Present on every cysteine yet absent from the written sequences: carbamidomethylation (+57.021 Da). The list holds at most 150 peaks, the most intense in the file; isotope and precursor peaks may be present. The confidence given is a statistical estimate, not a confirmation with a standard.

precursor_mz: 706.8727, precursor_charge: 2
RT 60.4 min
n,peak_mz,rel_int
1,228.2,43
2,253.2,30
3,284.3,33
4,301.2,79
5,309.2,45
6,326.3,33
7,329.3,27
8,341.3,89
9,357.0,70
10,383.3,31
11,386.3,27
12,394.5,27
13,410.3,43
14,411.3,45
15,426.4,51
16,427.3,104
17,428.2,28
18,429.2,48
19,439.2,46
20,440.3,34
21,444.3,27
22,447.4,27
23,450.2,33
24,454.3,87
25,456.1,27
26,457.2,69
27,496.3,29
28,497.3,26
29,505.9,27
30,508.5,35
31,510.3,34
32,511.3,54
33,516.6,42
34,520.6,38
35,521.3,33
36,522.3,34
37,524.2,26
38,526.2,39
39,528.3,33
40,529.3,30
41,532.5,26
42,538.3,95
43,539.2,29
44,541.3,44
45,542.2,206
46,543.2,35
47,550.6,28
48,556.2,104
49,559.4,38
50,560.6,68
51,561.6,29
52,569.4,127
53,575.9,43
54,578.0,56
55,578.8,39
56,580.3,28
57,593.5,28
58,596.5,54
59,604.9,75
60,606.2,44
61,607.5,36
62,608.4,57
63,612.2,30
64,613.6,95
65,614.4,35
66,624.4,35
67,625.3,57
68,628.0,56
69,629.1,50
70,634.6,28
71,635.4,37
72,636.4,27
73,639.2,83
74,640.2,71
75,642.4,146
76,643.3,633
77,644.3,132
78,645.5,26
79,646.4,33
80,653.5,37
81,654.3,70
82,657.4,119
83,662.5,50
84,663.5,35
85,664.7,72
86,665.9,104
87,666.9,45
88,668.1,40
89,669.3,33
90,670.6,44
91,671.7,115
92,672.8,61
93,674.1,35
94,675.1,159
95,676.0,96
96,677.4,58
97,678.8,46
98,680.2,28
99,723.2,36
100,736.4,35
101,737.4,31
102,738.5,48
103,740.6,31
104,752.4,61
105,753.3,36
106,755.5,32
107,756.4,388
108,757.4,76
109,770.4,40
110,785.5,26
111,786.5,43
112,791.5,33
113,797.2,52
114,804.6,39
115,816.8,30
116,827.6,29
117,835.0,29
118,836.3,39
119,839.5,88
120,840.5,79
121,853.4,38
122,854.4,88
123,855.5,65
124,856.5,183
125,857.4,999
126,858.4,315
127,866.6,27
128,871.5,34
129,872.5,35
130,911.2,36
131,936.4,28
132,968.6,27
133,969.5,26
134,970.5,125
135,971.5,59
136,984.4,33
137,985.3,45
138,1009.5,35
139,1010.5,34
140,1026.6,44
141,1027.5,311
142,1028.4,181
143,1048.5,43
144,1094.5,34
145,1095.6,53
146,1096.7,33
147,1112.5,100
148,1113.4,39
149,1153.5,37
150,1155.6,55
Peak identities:
y3	427.3
y4	542.2
y5	643.3
y6	756.4
y7	857.4
y8	970.5
y9	1027.5
y10	1155.6
b6	556.2
b8	770.4
b9	871.5
y4-H2O	524.2
y5-H2O	625.3
y7-H2O	839.5
y9-H2O	1009.5
y10-H2O++	569.4
b6-H2O	538.3
b8-H2O	752.4
b9-H2O	853.4
b9-NH3	854.4
b7 or y12++	657.4
y3 isotope	428.2
y4 isotope	543.2
y5 isotope	644.3
b8-H2O isotope	753.3
y6 isotope	757.4
y7 isotope	858.4
y8 isotope	971.5
y9 isotope	1028.4
Peptide call: VSAQGITLTDNQR[Label:13C(6)15N(4)]
Estimated probability: 99%
Modifications: a heavy SILAC label on R13 | Elemental formula: C51[13C]6H99N15[15N]4O22 | Monoisotopic mass: 1411.7295 Da | Precursor mass error: +1.0 ppm

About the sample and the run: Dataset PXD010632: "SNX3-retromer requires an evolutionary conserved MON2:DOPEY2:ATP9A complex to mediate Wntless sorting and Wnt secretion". The analysed material came from Homo sapiens. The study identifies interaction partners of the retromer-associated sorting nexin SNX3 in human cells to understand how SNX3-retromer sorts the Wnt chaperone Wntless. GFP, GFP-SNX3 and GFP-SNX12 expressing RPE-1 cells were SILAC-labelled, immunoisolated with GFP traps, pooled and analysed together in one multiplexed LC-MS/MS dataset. Recorded for this sample: strain: RPE-1; material: cell lysate; extract: GFP nanotrap immunoprecipitation; silac channels: GFP (light), GFP-SNX3 (medium), GFP-SNX12 (heavy). Enzyme used for proteolysis: trypsin. Fragmentation was carried out by CID, with LTQ Orbitrap Velos as the instrument. Fragments were measured at unit resolution, so match them within 0.5 m/z.